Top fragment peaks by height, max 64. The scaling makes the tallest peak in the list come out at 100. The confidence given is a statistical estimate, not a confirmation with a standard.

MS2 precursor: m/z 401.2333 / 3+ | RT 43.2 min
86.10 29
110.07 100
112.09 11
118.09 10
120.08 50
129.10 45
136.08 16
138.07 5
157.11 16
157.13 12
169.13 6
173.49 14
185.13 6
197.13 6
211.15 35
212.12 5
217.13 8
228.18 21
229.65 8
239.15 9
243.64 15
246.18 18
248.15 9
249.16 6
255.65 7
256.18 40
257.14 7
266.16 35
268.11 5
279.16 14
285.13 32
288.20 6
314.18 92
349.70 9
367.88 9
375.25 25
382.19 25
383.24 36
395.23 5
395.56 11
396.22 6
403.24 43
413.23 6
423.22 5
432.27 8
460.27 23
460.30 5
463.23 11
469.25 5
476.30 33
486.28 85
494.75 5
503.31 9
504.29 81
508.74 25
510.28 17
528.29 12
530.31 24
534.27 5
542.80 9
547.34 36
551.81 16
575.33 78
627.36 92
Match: RVFTAPFHKV
Assignment confidence: 99%
Species: Homo sapiens; Measured neutral mass: 1200.678 Da; Residues whose order the peaks leave open: R1-V2
Annotated peaks: 110.07 [imm H] | 112.09 [imm R-NH3] | 118.09 [y1] | 120.08 [b2-NH3++] | 228.18 [a2] | 239.15 [b2-NH3] | 243.64 [b4-H2O++] | 246.18 [y2] | 256.18 [b2] | 257.14 [FH-CO internal] | 266.16 [HK internal] | 279.16 [b5-H2O++] | 285.13 [FH internal] | 314.18 [y5++] | 349.70 [y6++] | 375.25 [a3] | 382.19 [PFH internal] | 383.24 [y3] | 395.23 [p-H2O+++] | 403.24 [b3] | 413.23 [FHK internal] | 476.30 [a4] | 486.28 [b4-H2O] | 504.29 [b4] | 510.28 [PFHK internal] | 530.31 [y4] | 542.80 [b9++] | 547.34 [a5] | 575.33 [b5] | 627.36 [y5]

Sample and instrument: The sample was obtained from Homo sapiens. Sample conditions: run type: fraction series; strain: SK-N-MC expressing HLA-A*02:01; material: cells; health: Ewing sarcoma; treatment: interferon gamma; dose: 100 IU/mL; time: 24 h; extract: HLA class I peptides (bb7.2 immunoprecipitation); fraction: 9. The peptides under study were measured in the absence of a protease digestion step. Peptides were fragmented with HCD and the spectra were recorded on Orbitrap Fusion.